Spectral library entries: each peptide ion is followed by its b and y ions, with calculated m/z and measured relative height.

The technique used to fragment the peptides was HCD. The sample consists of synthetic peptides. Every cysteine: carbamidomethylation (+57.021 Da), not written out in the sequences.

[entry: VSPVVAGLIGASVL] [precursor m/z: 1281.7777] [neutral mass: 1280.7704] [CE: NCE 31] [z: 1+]
| 187.108 | 100 | b2
| 231.170 | 20 | y2
| 284.160 | 430 | b3
| 318.202 | 20 | y3
| 383.229 | 810 | b4
| 446.261 | 30 | y5
| 482.297 | 410 | b5
| 553.334 | 300 | b6
| 559.345 | 80 | y6
| 610.356 | 620 | b7
| 723.440 | 1000 | b8
| 836.524 | 290 | b9
| 893.545 | 160 | b10
| 964.583 | 130 | b11
| 1150.683 | 20 | b13

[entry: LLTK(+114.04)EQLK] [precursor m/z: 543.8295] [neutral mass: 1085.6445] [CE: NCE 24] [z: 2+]
| 147.113 | 100 | y1
| 227.175 | 300 | b2
| 260.197 | 50 | y2
| 328.223 | 40 | b3
| 380.222 | 10 | y5²⁺
| 388.255 | 30 | y3
| 430.745 | 430 | y6²⁺
| 487.287 | 230 | y7²⁺
| 517.298 | 110 | y4
| 570.361 | 30 | b4
| 699.404 | 20 | b5
| 759.436 | 170 | y5
| 827.462 | 40 | b6
| 860.484 | 1000 | y6
| 940.546 | 110 | b7
| 973.568 | 100 | y7

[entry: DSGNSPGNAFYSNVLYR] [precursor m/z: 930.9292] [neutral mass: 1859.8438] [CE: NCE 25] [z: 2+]
| 175.119 | 160 | y1
| 338.182 | 270 | y2
| 374.131 | 90 | b4
| 451.266 | 290 | y3
| 461.163 | 510 | b5
| 550.335 | 30 | y4
| 652.325 | 30 | y11²⁺
| 664.378 | 90 | y5
| 700.852 | 1000 | y12²⁺
| 744.367 | 310 | y13²⁺
| 751.410 | 330 | y6
| 800.317 | 170 | b9
| 829.900 | 90 | y15²⁺
| 914.473 | 440 | y7
| 947.385 | 100 | b10
| 1061.542 | 500 | y8
| 1110.449 | 40 | b11
| 1132.579 | 330 | y9
| 1246.621 | 40 | y10
| 1303.643 | 130 | y11
| 1400.696 | 740 | y12
| 1487.728 | 40 | y13

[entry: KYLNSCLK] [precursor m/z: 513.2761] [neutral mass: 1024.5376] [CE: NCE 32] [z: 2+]
| 147.113 | 140 | y1
| 260.197 | 60 | y2
| 292.166 | 90 | b2
| 303.666 | 10 | b5²⁺
| 405.250 | 50 | b3
| 420.228 | 100 | y3
| 507.260 | 170 | y4
| 519.293 | 10 | b4
| 606.325 | 20 | b5
| 621.302 | 360 | y5
| 734.387 | 900 | y6
| 766.355 | 70 | b6
| 879.439 | 90 | b7
| 897.450 | 1000 | y7

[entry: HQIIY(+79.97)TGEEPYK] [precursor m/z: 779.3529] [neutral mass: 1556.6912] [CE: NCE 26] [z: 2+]
| 147.113 | 110 | y1
| 266.125 | 850 | b2
| 310.176 | 30 | y2
| 379.209 | 350 | b3
| 407.229 | 500 | y3
| 492.293 | 170 | b4
| 536.271 | 150 | y4
| 590.252 | 120 | y9²⁺
| 710.823 | 160 | y11²⁺
| 722.336 | 110 | y6
| 735.323 | 120 | b5
| 823.383 | 170 | y7
| 836.370 | 30 | b6
| 1022.434 | 150 | b8
| 1066.413 | 310 | y8
| 1151.477 | 490 | b9
| 1179.497 | 580 | y9
| 1292.581 | 1000 | y10
| 1411.593 | 70 | b11
| 1420.640 | 70 | y11

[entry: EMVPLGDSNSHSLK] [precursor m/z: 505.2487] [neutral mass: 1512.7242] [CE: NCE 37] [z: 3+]
| 147.113 | 200 | y1
| 242.648 | 10 | y4²⁺
| 260.197 | 90 | y2
| 261.090 | 540 | b2
| 286.164 | 10 | y5²⁺
| 343.185 | 10 | y6²⁺
| 347.229 | 170 | y3
| 360.159 | 10 | b3
| 386.701 | 70 | y7²⁺
| 444.215 | 50 | y8²⁺
| 472.725 | 210 | y9²⁺
| 484.288 | 180 | y4
| 529.267 | 170 | y10²⁺
| 571.320 | 150 | y5
| 577.794 | 310 | y11²⁺
| 584.259 | 10 | b11²⁺
| 627.317 | 20 | b6
| 684.317 | 10 | b13²⁺
| 685.363 | 80 | y6
| 772.395 | 300 | y7
| 887.422 | 110 | y8
| 944.443 | 1000 | y9
| 1057.527 | 410 | y10
| 1154.580 | 20 | y11

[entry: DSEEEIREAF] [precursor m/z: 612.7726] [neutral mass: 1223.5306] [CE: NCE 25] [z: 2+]
| 166.086 | 1000 | y1
| 203.066 | 420 | b2
| 237.123 | 230 | y2
| 332.109 | 260 | b3
| 366.166 | 50 | y3
| 430.193 | 90 | b7²⁺
| 447.222 | 10 | y7²⁺
| 461.151 | 260 | b4
| 494.715 | 480 | b8²⁺
| 511.743 | 110 | y8²⁺
| 522.267 | 860 | y4
| 530.233 | 150 | b9²⁺
| 555.259 | 40 | y9²⁺
| 590.194 | 280 | b5
| 635.351 | 650 | y5
| 703.278 | 70 | b6
| 764.394 | 710 | y6
| 859.379 | 160 | b7
| 893.436 | 770 | y7
| 988.422 | 290 | b8
| 1022.479 | 260 | y8
| 1059.459 | 490 | b9

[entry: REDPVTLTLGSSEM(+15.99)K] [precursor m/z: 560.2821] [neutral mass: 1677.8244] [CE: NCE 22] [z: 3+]
| 384.184 | 83 | y7²⁺
| 406.219 | 83 | b7²⁺
| 434.708 | 83 | y8²⁺
| 456.743 | 375 | b8²⁺
| 498.231 | 42 | b4
| 510.223 | 83 | y4
| 541.796 | 83 | b10²⁺
| 654.276 | 1000 | y6
| 698.347 | 208 | b6
| 767.360 | 292 | y7
| 811.431 | 208 | b7
| 868.408 | 208 | y8
| 912.479 | 167 | b8